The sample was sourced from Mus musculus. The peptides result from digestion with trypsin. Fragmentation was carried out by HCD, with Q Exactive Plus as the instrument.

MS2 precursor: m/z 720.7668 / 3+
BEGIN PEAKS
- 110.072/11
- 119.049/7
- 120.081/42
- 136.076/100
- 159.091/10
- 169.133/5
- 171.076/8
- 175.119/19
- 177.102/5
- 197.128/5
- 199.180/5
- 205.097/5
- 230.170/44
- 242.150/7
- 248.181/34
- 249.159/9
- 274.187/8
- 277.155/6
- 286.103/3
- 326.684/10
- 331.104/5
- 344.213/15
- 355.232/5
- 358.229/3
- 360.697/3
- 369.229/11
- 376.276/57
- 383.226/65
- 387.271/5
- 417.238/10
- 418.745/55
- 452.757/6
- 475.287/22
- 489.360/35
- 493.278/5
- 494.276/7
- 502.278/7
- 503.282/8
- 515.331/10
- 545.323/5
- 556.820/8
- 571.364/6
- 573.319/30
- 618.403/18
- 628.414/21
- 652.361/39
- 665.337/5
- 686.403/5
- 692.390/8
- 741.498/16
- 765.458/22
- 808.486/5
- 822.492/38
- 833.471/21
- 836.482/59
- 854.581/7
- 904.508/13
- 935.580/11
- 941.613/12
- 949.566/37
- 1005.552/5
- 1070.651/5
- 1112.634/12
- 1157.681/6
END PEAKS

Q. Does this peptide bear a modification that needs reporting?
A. Yes: a TMT 6/10/11-plex tag on the N-terminus and a TMT 6/10/11-plex tag on K15.

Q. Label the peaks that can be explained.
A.
- y1, 376.276
- y2, 489.360
- y3, 618.403
- y5, 822.492
- y6, 935.580
- b1, 344.213
- b4, 652.361
- b6, 836.482
- b7, 949.566
- b8, 1112.634
- a6, 808.486
- internal GF-28, 177.102
- internal GF, 205.097
- internal LY-28, 249.159
- internal LY, 277.155
- internal PPNLA, 493.278
- Imm-F, 120.081
- Imm-Y, 136.076
- intact tag, 230.170

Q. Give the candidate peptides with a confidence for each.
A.
* [TMT6plex]-NPPNLALYLLGFELK[TMT6plex] [99%]

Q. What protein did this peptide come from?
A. MKIAA0225 protein (Nup205, Q6ZQG1), residues 1057 to 1071.

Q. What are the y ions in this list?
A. y1, y2, y3, y5 and y6.

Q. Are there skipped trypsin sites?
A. Zero missed sites.

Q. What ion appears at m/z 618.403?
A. mz=618.403; ion=y3; description=the last 3 residues (ELK), charge 1+